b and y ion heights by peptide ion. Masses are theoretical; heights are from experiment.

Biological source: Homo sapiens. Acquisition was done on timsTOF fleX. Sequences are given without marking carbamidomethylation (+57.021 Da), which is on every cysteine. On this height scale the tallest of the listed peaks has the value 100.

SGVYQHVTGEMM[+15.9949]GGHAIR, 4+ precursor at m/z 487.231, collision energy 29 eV
697.297	32	b13++
770.361	58	y14++
888.418	55	y8
1017.460	52	y9
1058.490	67	b10
1074.482	100	y10
1175.530	25	y11

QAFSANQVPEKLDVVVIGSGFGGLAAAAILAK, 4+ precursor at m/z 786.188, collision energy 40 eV
657.346	5	b12++
747.342	6	b7
764.394	10	b14++
841.551	5	y9
846.410	2	b8
863.462	4	b16++
898.572	9	y10
920.004	6	b17++
943.463	3	b9
948.515	4	b18++
955.594	100	y11
1020.542	8	b20++
1035.620	3	y22++
1072.506	5	b10
1102.662	5	y12
1122.587	2	b22++
1159.683	8	y13
1200.601	3	b11
1303.737	8	y15

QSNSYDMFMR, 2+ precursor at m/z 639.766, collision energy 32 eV
580.236	85	b5
862.359	38	y6
949.391	88	y7
973.372	92	b8
1063.434	81	y8
1150.466	100	y9

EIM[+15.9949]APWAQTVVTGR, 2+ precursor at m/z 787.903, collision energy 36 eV
461.206	45	b4
744.339	100	b6
815.376	21	b7
831.468	21	y8
943.434	43	b8
1017.548	51	y9
1044.482	42	b9
1114.600	81	y10
1143.550	74	b10
1185.637	75	y11

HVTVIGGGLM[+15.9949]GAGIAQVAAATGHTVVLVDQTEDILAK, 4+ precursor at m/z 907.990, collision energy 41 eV
834.483	100	b9
869.473	59	y16++
917.494	71	y8
955.515	84	y18++
981.519	44	b10
991.034	65	y19++
1026.552	13	y20++
1032.521	28	y9
1038.540	30	b11
1076.086	99	y21++
1094.071	13	b24++
1109.577	15	b12
1140.116	25	y22++
1143.605	13	b25++

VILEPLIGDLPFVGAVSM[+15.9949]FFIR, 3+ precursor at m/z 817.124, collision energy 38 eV
729.375	11	y5
807.921	44	y14++
816.407	100	y6
915.476	13	y7
949.516	11	y17++
950.556	51	b9
986.513	23	y8
998.042	61	y18++
1043.534	31	y9
1063.640	11	b10

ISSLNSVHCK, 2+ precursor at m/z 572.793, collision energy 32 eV
838.442	10	b8
857.430	11	y7
944.462	100	y8
998.472	32	b9
1031.494	72	y9

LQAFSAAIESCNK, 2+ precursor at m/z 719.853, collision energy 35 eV
821.382	48	y7
892.419	71	y8
931.488	56	b9
979.451	100	y9
1018.520	43	b10
1126.520	27	y10
1197.557	29	y11

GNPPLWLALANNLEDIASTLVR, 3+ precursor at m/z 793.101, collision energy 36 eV
874.499	61	y8
950.020	68	y17++
962.546	52	b9
1003.542	100	y9
1033.583	34	b10
1230.669	50	y11

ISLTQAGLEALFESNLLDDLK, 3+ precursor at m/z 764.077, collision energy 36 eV
597.306	35	y10++
603.335	66	y5
671.372	26	b7
716.419	38	y6
784.456	79	b8
810.430	33	y14++
830.462	12	y7
874.459	63	y16++
913.499	29	b9
917.494	93	y8
984.536	65	b10
1045.554	67	y19++
1046.536	100	y9
1097.620	84	b11
1193.605	56	y10

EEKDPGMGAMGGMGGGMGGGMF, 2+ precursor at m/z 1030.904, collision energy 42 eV
770.296	17	y9
901.336	47	y10
915.388	16	b9
958.358	54	y11
1015.379	66	y12
1046.428	33	b10
1103.450	100	b11
1146.420	71	y13